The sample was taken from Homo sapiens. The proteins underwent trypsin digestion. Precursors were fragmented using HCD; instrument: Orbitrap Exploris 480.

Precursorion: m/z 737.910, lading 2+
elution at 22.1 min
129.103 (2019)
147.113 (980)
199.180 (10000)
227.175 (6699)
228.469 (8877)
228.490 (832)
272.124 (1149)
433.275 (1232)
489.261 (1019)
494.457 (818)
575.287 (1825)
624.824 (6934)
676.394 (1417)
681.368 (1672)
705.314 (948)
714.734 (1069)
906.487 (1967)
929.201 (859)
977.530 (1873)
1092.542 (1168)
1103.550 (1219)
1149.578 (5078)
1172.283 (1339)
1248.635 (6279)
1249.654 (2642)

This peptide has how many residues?
Residue count: 14.

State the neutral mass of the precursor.
Result 1473.805 Da; calc: (m/z − 1.00728) × 2.

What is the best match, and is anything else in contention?
IIVGDATEKDASKK
Confidence in the match: very strong, 99%
Competing matches: none found

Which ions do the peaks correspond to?
- 147.113: y1 +K
- 433.275: y4 +ASK
- 676.394: y6 +KD
- 906.487: y8 +TE
- 977.530: y9 +A
- 489.261: y9++
- 1092.542: y10 +D
- 1149.578: y11 +G
- 575.287: y11++
- 1248.635: y12 +V
- 624.824: y12++
- 681.368: y13++ +I
- 227.175: b2 +II
- 129.103: y1-H2O
- 199.180: a2
- 272.124: int(VGD)

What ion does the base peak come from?
The ion a2 gives the peak at m/z 199.180; it corresponds to the first 2 residues (II), charge 1+, minus CO.

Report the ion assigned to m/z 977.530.
m/z 977.530 is labelled y9, which refers to the last 9 residues (ATEKDASKK), charge 1+.

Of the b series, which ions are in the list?
b2.